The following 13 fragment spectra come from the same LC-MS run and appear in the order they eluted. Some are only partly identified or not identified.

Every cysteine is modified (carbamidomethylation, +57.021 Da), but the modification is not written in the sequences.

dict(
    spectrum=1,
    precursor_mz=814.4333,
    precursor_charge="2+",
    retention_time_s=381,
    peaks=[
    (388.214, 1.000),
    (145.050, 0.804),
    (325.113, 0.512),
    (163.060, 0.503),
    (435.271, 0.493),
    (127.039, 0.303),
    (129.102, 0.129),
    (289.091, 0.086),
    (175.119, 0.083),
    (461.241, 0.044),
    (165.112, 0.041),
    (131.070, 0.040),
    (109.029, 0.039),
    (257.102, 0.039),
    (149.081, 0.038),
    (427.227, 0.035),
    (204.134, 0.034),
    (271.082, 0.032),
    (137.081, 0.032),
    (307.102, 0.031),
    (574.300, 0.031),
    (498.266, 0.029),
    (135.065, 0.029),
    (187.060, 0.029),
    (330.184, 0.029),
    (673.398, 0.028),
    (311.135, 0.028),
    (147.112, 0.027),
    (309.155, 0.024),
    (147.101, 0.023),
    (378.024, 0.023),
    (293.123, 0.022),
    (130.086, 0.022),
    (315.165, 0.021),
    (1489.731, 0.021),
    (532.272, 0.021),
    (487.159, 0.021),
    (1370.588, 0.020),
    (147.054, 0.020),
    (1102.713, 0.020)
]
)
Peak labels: y1-H2O at 129.102, y1-NH3 at 130.086, y1 at 147.112, y2 at 204.134, y3-H2O at 315.165, y4 at 461.241, y5 at 532.272
Putative peptide: KLAAQQQAQQAQEGK isolated at M+1
Posterior probability: 0.80
Runners-up: none
Neutral mass: 1626.852 Da (M+1 peak)

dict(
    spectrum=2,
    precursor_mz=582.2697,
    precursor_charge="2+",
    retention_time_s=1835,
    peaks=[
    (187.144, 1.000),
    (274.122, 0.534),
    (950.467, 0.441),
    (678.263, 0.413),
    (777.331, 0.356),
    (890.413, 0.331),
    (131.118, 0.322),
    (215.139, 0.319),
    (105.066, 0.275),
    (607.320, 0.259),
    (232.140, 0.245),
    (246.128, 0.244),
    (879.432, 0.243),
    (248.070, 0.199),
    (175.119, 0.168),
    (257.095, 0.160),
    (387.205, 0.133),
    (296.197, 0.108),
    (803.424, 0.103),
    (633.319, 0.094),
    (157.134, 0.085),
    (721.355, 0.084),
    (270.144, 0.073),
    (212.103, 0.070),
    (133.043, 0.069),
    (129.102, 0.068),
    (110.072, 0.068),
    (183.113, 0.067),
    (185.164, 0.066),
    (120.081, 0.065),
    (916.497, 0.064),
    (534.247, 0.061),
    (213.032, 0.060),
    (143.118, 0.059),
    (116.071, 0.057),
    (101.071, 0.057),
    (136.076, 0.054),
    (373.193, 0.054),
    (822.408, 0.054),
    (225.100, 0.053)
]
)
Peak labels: immonium C(cam) at 133.043, y1 at 175.119, y2 at 232.140, a2 at 246.128, b2 at 274.122, internal-CLV at 373.193, b3 at 387.205, y6 at 678.263, y7 at 777.331, y8 at 890.413
Putative peptide: LCLVGCNN(+0.98)GR
Posterior probability: 0.90
Runners-up: LCLVGCN(+0.98)NGR, probability 0.05
Positional isomers that this scan does not fully resolve.
PTMs: deamidation on N8
Calculated mass: 1162.5223 Da
Mass error: +2.2 ppm
Intensity explained: 35%
Organism: Chlamydomonas reinhardtii
Neutral mass: 1162.525 Da

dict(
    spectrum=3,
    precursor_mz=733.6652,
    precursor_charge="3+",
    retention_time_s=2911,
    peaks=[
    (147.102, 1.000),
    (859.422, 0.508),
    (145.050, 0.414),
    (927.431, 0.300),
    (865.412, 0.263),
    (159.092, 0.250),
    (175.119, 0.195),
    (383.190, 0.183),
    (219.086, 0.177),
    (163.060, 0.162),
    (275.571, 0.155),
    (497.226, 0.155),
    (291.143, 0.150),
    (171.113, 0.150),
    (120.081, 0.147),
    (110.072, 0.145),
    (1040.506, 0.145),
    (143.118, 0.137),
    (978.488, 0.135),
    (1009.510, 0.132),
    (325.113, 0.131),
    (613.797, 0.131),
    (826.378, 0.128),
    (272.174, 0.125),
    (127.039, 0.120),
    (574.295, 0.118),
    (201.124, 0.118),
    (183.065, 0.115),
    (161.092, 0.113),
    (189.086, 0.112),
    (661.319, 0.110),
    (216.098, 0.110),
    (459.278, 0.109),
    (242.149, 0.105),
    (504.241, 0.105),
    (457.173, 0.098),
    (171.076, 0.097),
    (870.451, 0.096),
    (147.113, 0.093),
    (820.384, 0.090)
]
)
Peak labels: immonium H at 110.072, immonium F at 120.081, a2 at 161.092, b2-H2O at 171.076, y1 at 175.119, b2 at 189.086, y2 at 272.174, y9 at 859.422, y10-H2O at 978.488
Putative peptide: TSSQGSFSFGDTHPGSSTSAPR isolated at M+1
Posterior probability: 0.60
Runners-up: none
Neutral mass: 2197.974 Da (M+1 peak)

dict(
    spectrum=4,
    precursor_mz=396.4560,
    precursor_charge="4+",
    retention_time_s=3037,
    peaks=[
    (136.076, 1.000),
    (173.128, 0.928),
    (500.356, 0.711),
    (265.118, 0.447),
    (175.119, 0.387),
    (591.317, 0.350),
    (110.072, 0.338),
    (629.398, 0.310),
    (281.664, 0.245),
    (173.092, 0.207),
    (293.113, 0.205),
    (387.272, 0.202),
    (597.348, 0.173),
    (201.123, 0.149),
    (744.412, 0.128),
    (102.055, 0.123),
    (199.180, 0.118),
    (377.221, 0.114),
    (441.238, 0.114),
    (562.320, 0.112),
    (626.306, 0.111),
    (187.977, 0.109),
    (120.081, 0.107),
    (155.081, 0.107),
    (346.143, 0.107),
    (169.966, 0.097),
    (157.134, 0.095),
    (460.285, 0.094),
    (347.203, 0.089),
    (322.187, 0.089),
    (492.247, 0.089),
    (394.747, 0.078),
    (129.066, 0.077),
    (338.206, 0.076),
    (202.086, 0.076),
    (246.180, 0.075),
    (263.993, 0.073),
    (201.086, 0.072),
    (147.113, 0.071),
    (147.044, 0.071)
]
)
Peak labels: immonium E at 102.055, immonium H at 110.072, immonium F at 120.081, a2 at 157.134, y1 at 175.119, y3 at 347.203, y7^2 at 441.238, y4 at 460.285, y5 at 597.348, y10-NH3^2 at 626.306, y6 at 744.412
Putative peptide: LAEQCVHFHLTAR isolated at M+1
Posterior probability: 0.99
Runners-up: none
PTMs: only the fixed ones
Calculated mass: 1580.7882 Da
Intensity explained: 22%
Organism: Chlamydomonas reinhardtii
Neutral mass: 1581.795 Da (M+1 peak)

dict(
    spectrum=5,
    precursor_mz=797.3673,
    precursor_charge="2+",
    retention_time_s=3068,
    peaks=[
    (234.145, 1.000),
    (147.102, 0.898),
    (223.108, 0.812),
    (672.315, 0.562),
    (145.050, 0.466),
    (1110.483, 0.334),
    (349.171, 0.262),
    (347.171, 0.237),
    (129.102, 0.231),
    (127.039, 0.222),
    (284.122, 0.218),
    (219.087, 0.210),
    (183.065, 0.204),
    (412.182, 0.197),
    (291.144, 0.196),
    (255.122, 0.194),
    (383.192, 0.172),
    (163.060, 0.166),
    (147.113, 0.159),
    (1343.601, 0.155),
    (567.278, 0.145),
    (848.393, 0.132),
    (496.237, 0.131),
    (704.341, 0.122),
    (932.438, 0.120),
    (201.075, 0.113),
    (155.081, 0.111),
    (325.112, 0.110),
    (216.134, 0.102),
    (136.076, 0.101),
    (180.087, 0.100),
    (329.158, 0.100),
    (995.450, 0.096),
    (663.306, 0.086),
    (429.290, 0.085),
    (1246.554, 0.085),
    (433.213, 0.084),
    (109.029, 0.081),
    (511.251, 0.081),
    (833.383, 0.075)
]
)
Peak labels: y1-H2O at 129.102, immonium Y at 136.076, y1 at 147.113, internal-PG at 155.081, y2-H2O at 216.134, a2 at 223.108, y2 at 234.145, internal-PGE at 284.122, y3 at 349.171, internal-PGEQ at 412.182, y4 at 496.237, internal-PGEQV at 511.251, y5 at 567.278, y12-H2O^2 at 663.306, y12^2 at 672.315, y6 at 704.341, y7 at 833.383, y8 at 932.438, y11 at 1246.554, y12 at 1343.601
Putative peptide: SYPGEQVEHAFN(+0.98)SK
Posterior probability: 0.99
Runners-up: none
PTMs: deamidation on N12
Calculated mass: 1592.7107 Da
Mass error: +5.9 ppm
Intensity explained: 53%
Organism: Chlamydomonas reinhardtii
Neutral mass: 1592.720 Da

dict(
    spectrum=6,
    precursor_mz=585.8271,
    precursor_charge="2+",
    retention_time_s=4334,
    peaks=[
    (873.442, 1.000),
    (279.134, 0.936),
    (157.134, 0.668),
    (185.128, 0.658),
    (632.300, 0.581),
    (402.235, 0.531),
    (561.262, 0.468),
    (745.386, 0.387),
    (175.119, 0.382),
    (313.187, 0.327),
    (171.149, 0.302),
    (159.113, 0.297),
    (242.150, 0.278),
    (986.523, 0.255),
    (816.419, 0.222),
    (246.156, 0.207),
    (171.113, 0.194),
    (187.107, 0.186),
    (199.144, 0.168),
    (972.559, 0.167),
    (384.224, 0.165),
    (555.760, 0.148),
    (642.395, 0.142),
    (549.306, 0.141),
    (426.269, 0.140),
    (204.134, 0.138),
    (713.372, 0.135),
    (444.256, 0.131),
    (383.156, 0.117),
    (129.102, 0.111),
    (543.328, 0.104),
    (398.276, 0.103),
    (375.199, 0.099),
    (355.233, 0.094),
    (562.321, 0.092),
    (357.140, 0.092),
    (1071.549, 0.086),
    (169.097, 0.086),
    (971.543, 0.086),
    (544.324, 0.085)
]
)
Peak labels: a2 at 157.134, internal-IG at 171.113, y1 at 175.119, b2 at 185.128, internal-IGA at 242.150, y2 at 246.156, internal-GALA at 313.187, b4 at 355.233, y3 at 375.199, a5 at 398.276, b5 at 426.269, y5 at 561.262, y6 at 632.300, y7 at 745.386, y8 at 816.419, y9 at 873.442, y10 at 986.523
Putative peptide: ALIGALAGEEAR
Posterior probability: 0.99
Runners-up: none
PTMs: none
Calculated mass: 1169.6404 Da
Mass error: -0.7 ppm
Intensity explained: 58%
Neutral mass: 1169.640 Da

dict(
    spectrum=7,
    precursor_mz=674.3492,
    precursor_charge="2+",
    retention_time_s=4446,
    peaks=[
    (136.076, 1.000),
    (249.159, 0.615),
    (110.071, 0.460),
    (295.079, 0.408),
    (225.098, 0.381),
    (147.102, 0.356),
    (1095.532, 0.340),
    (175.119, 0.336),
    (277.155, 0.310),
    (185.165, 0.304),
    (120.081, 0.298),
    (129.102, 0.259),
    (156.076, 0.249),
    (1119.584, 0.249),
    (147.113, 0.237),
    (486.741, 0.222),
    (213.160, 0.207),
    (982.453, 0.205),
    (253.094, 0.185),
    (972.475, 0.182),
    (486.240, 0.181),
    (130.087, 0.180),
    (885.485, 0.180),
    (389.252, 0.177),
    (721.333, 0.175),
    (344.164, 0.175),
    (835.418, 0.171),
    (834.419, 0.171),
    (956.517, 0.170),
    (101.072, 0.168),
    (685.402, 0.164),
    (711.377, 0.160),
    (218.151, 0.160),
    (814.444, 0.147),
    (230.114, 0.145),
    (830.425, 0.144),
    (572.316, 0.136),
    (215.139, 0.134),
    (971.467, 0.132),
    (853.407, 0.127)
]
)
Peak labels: immonium H at 110.071, immonium Y at 136.076, y1 at 175.119, a2 at 249.159, b2 at 277.155, y8^2 at 486.240, y8^2 isotope at 486.741, y6 at 721.333, y7 at 834.419, y7 isotope at 835.418, y8 at 971.467, y8 isotope at 972.475
Putative peptide: YLVHLCSELGR isolated at M+1
Posterior probability: 0.99
Runners-up: none
PTMs: only the fixed ones
Calculated mass: 1345.6813 Da
Intensity explained: 40%
Neutral mass: 1346.684 Da (M+1 peak)

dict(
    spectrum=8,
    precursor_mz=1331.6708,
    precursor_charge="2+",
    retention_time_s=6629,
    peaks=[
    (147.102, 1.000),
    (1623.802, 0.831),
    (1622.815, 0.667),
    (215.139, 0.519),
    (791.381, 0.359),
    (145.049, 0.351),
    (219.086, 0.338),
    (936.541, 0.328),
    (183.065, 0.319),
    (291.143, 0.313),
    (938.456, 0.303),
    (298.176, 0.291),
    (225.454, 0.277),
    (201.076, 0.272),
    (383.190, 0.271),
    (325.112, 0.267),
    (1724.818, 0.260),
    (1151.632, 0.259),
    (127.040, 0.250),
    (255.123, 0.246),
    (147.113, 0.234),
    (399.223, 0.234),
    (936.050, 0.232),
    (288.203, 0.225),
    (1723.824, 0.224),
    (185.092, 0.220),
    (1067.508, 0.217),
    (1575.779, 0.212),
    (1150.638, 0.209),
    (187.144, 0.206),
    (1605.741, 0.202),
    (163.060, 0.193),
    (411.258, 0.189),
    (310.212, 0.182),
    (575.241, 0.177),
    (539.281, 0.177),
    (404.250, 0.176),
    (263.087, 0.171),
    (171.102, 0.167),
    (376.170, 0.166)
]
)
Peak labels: y1 at 147.113, a2 at 187.144, b2 at 215.139, b3-H2O at 310.212, y4 at 404.250, b4-H2O at 411.258, y8 at 791.381, y9 at 938.456, y16 at 1622.815
Putative peptide: LTITTTGSYTPGTTTVQFGNTDASVK isolated at M+1
Posterior probability: 0.85
Runners-up: none
PTMs: none
Calculated mass: 2660.3181 Da
Intensity explained: 24%
Neutral mass: 2661.327 Da (M+1 peak)

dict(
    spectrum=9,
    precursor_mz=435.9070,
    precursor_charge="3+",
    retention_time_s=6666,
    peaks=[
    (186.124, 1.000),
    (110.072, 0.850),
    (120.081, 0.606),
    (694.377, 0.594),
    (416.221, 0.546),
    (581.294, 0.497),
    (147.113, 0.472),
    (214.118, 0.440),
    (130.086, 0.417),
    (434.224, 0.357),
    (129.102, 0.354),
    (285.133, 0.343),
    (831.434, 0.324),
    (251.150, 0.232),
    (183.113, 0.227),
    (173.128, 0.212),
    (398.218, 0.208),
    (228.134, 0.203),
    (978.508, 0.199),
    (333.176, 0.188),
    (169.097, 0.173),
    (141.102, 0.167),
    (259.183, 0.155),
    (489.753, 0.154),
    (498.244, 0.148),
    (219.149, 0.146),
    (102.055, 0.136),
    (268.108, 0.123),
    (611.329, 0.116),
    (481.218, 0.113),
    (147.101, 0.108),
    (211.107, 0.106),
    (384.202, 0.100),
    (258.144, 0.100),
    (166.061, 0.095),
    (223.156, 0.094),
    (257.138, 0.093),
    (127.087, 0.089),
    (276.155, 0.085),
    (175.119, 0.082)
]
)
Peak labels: immonium E at 102.055, immonium H at 110.072, immonium F at 120.081, y1-H2O at 129.102, y1-NH3 at 130.086, y1 at 147.113, internal-NV-CO at 186.124, b2-NH3 at 211.107, internal-NV at 214.118, internal-HL-CO at 223.156, b2 at 228.134, internal-HL at 251.150, internal-FH-CO at 257.138, y2-H2O at 258.144, y2 at 276.155, internal-FH at 285.133, y3 at 333.176, internal-VFH at 384.202, internal-FHL at 398.218, y7^2 at 416.221, y4 at 434.224, y8^2 at 489.753, internal-NVFH at 498.244, y5 at 581.294, b5 at 611.329, y6 at 694.377, y7 at 831.434, y8 at 978.508
Putative peptide: INVFHLFTGEK isolated at M+1
Posterior probability: 0.99
Runners-up: none
PTMs: none
Calculated mass: 1303.6925 Da
Intensity explained: 84%
Organism: Chlamydomonas reinhardtii
Neutral mass: 1304.699 Da (M+1 peak)

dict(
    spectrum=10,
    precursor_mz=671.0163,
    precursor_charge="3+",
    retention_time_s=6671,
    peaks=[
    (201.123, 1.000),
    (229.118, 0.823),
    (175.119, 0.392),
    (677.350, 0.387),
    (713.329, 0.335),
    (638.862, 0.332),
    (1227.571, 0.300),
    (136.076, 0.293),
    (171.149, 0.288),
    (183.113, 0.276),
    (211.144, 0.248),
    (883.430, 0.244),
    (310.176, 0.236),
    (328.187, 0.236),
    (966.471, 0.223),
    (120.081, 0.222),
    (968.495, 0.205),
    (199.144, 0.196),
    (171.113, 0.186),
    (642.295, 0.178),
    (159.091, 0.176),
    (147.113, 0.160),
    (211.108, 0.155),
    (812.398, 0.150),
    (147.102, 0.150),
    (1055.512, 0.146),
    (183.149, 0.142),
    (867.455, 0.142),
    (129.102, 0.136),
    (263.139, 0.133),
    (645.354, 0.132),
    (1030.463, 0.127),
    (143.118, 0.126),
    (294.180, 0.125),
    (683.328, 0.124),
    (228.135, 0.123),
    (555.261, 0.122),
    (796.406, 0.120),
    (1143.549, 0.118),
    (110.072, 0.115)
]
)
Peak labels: immonium H at 110.072, internal-AV-CO at 143.118, internal-AV at 171.113, internal-VV-CO at 171.149, y1 at 175.119, internal-PL-CO at 183.149, internal-VV at 199.144, a2 at 201.123, b2-H2O at 211.108, internal-PL at 211.144, b2 at 229.118, b3-H2O at 310.176, b3 at 328.187, y4 at 555.261, y5 at 642.295, y12^2 at 677.350, y6 at 713.329, y7 at 812.398, y8 at 883.430, y9-CH4SO at 966.471, y9 at 1030.463, y10 at 1143.549
Putative peptide: EVVVETPLLM(+15.99)AVASHQDR isolated at M+1
Posterior probability: 0.99
Runners-up: none
PTMs: oxidation on M10
Calculated mass: 2009.0252 Da
Intensity explained: 65%
Organism: Chlamydomonas reinhardtii
Neutral mass: 2010.027 Da (M+1 peak)

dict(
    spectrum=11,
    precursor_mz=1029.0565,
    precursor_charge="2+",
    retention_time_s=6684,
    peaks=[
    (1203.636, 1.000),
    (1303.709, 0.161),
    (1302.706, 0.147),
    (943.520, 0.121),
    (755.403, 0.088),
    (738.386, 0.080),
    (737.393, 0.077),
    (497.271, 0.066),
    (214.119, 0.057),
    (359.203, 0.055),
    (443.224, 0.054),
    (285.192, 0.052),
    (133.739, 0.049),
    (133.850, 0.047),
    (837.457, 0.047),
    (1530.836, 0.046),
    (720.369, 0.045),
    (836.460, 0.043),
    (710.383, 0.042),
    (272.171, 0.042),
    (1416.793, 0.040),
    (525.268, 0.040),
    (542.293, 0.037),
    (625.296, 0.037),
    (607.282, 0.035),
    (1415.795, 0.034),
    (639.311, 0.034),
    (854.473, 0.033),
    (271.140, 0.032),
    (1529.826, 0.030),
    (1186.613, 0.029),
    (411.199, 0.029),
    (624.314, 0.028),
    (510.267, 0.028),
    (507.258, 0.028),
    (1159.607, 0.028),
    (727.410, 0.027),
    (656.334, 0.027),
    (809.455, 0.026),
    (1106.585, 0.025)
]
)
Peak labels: b3 at 214.119, internal-GGVG at 271.140, y2 at 272.171, y3 at 359.203, b7-H2O at 510.267, b8-H2O at 624.314, b8-NH3 at 625.296, y7-H2O at 727.410, b9-H2O at 737.393, b9 at 755.403, b10-H2O at 836.460, b10 at 854.473, y9 at 943.520, y10 at 1106.585, y11-NH3 at 1186.613, y11 at 1203.636, y12 at 1302.706, y12 isotope at 1303.709, y13 at 1415.795, y13 isotope at 1416.793, y14 at 1529.826, y14 isotope at 1530.836
Putative peptide: VGGVGGTNLVPYPTATTISPR
Posterior probability: 0.90
Runners-up: none
PTMs: none
Calculated mass: 2056.0953 Da
Mass error: +1.5 ppm
Intensity explained: 74%
Neutral mass: 2056.098 Da

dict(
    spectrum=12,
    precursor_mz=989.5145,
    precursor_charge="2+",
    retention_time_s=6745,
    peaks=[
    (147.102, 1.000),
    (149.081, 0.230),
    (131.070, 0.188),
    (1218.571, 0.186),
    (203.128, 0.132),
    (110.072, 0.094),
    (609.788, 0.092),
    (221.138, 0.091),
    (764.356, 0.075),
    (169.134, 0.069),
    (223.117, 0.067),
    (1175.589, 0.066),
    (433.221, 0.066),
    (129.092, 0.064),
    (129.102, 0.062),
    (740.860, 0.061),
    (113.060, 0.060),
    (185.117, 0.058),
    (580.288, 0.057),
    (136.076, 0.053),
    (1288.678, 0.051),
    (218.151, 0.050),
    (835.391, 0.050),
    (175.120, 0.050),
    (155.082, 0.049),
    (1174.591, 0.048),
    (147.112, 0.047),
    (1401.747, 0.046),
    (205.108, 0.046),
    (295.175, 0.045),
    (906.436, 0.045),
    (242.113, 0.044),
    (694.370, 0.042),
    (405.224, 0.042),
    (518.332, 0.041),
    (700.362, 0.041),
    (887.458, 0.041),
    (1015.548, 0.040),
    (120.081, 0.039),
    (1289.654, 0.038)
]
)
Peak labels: y1-H2O at 129.102, y1 at 147.112, y2 at 218.151, y11 at 1015.548, y12 at 1175.589, y13 at 1288.678, y14 at 1401.747
Putative peptide: MATSSVLICGAN(+0.98)GLGVEVAK
Posterior probability: 0.45
Runners-up: MATSSVLICGANGLGVEVAK isolated at M+1, probability 0.20
Either deamidation, or the instrument picked a heavier isotope.
Neutral mass: 1977.014 Da

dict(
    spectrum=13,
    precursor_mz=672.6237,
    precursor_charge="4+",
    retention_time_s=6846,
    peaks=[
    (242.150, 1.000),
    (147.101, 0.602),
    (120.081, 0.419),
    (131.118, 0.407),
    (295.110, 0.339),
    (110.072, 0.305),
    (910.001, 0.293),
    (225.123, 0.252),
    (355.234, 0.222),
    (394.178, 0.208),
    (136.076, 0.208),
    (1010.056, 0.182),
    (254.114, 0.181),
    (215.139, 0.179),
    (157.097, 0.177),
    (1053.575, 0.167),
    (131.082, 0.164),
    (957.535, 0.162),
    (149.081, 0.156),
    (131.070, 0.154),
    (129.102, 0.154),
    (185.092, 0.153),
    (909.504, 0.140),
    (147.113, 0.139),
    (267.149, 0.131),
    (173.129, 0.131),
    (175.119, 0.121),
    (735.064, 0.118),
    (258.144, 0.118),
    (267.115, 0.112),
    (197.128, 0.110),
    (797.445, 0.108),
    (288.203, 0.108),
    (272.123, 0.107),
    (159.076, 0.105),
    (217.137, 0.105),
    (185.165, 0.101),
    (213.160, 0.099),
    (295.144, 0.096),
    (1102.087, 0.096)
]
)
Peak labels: immonium H at 110.072, y1-H2O at 129.102, y1 at 147.113, b2-NH3 at 225.123, b2 at 242.150, internal-PSS-H2O at 254.114, internal-SIG at 258.144, internal-PSS at 272.123, b3 at 355.234, y7 at 797.445, y18^2 at 909.504, y18^2 isotope at 910.001
Putative peptide: LQLEPSSIGGGIHSQASIISHELLAK isolated at M+2
Posterior probability: 0.60
Runners-up: none
Neutral mass: 2686.466 Da (M+2 peak)

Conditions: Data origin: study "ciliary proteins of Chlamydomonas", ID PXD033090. Taxon: Chlamydomonas reinhardtii. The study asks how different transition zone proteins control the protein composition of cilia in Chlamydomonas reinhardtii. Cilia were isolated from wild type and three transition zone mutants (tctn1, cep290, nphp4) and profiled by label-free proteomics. Conditions of this sample: strain: 21gr (CC-1690, mt+); genotype: wild type; material: cilia. The peptides come from proteins digested with trypsin. MS instrument: Q Exactive HF | fragmentation: HCD.